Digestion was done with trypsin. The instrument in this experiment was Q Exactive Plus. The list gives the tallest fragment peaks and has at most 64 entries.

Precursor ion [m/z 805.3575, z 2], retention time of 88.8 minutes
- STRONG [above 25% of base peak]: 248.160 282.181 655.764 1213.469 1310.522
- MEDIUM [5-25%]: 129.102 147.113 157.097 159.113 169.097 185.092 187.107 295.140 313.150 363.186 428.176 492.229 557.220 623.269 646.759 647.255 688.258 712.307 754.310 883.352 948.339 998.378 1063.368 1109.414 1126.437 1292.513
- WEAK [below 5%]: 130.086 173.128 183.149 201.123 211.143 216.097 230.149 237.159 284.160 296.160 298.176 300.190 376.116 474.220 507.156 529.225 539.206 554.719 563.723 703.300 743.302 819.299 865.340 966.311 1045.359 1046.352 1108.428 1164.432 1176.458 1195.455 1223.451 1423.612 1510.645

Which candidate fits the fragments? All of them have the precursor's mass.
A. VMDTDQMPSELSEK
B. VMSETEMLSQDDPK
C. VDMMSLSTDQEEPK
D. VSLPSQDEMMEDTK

(D)

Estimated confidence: 99%
Interpreted peaks: 147.113 y1, 248.160 y2, 363.186 y3, 492.229 y4, 623.269 y5, 754.310 y6, 883.352 y7, 998.378 y8, 1126.437 y9, 563.723 y9^2, 1213.469 y10, 1310.522 y11, 655.764 y11^2, 1423.612 y12, 712.307 y12^2, 1510.645 y13, 187.107 b2, 300.190 b3, 129.102 y1-H2O, 130.086 y1-NH3, 230.149 y2-H2O, 474.220 y4-H2O, 865.340 y7-H2O, 1108.428 y9-H2O, 1109.414 y9-NH3, 554.719 y9-H2O^2, 1195.455 y10-H2O, 1292.513 y11-H2O, 646.759 y11-H2O^2, 647.255 y11-NH3^2, 703.300 y12-H2O^2, 169.097 b2-H2O, 282.181 b3-H2O, 159.113 a2, 157.097 int. PS-CO, 173.128 int. SL-CO, 183.149 int. LP-CO, 185.092 int. PS, 201.123 int. SL, 211.143 int. LP, 216.097 int. SQ, 295.140 int. PSQ-H2O, 298.176 int. SLP, 313.150 int. PSQ, 376.116 int. DEM, 428.176 int. PSQD, 507.156 int. DEMM, 557.220 int. PSQDE, 688.258 int. PSQDEM